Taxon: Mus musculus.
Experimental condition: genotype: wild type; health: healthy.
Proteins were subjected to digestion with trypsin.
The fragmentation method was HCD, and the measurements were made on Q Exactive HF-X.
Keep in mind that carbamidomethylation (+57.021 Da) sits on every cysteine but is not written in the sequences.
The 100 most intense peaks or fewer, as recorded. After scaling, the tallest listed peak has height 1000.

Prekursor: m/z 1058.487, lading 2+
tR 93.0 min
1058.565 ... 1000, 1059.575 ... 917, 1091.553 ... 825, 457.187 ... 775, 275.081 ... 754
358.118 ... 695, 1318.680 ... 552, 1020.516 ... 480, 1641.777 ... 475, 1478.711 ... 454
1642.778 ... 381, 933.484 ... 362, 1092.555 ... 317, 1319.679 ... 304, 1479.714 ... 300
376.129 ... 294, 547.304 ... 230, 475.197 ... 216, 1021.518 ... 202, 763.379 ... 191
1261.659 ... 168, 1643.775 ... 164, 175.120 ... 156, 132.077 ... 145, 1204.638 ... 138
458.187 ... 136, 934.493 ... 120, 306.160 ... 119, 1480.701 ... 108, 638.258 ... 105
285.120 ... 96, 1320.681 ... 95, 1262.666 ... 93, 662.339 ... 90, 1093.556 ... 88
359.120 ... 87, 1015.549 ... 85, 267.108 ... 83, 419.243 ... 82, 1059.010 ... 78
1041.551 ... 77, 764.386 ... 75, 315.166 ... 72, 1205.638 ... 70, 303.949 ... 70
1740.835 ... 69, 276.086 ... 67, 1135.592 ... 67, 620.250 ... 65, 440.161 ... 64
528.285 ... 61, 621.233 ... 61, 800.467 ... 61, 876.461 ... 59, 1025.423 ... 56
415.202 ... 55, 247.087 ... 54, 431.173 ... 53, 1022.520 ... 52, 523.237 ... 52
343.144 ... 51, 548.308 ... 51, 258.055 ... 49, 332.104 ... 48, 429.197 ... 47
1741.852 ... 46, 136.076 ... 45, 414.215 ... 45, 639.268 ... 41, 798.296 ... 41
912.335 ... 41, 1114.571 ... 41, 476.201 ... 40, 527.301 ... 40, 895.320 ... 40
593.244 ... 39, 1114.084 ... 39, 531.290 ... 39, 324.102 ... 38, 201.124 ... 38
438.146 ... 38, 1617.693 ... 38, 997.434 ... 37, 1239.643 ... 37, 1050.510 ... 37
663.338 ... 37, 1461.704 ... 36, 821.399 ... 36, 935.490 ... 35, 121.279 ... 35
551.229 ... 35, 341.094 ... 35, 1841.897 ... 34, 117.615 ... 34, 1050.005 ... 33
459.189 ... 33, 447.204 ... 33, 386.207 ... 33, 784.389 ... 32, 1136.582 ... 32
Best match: NCTVYCGGIASGLTDQLMR (prob. 99%)
Mods: only the fixed ones; Chemical formula: C86H142N26O30S3; Theoretical neutral mass: 2114.9547 Da; Backbone bonds with an ion: 16 of 18; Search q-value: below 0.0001; Protein match: Nucleolysin TIAR (Tial1, P70318); Protein positions: 221-239; Organism: Mus musculus; Observed mass: 2114.959 Da; Order not fixed by the main ion series: N1-C2, T14-D15
Peak annotations:
- 136.076: immonium Y
- 175.120: y1
- 201.124: internal-TV
- 247.087: a2
- 258.055: b2-NH3
- 275.081: b2
- 276.086: b2 isotope
- 306.160: y2
- 324.102: internal-YC
- 358.118: b3-H2O
- 359.120: b3-H2O isotope
- 376.129: b3
- 419.243: y3
- 438.146: internal-YCGG
- 447.204: a4
- 457.187: b4-H2O
- 458.187: b4-H2O isotope
- 459.189: b4-H2O 2nd isotope
- 475.197: b4
- 476.201: b4 isotope
- 547.304: y4
- 548.308: y4 isotope
- 620.250: b5-H2O
- 621.233: b5-NH3
- 638.258: b5
- 763.379: y6
- 764.386: y6 isotope
- 798.296: b6
- 821.399: y15(2+)
- 876.461: y7
- 912.335: b8
- 933.484: y8
- 934.493: y8 isotope
- 935.490: y8 2nd isotope
- 1020.516: y9
- 1021.518: y9 isotope
- 1022.520: y9 2nd isotope
- 1025.423: b9
- 1091.553: y10
- 1092.555: y10 isotope
- 1093.556: y10 2nd isotope
- 1204.638: y11
- 1205.638: y11 isotope
- 1261.659: y12
- 1262.666: y12 isotope
- 1318.680: y13
- 1319.679: y13 isotope
- 1320.681: y13 2nd isotope
- 1478.711: y14
- 1479.714: y14 isotope
- 1641.777: y15
- 1642.778: y15 isotope
- 1643.775: y15 2nd isotope
- 1740.835: y16
- 1741.852: y16 isotope
- 1841.897: y17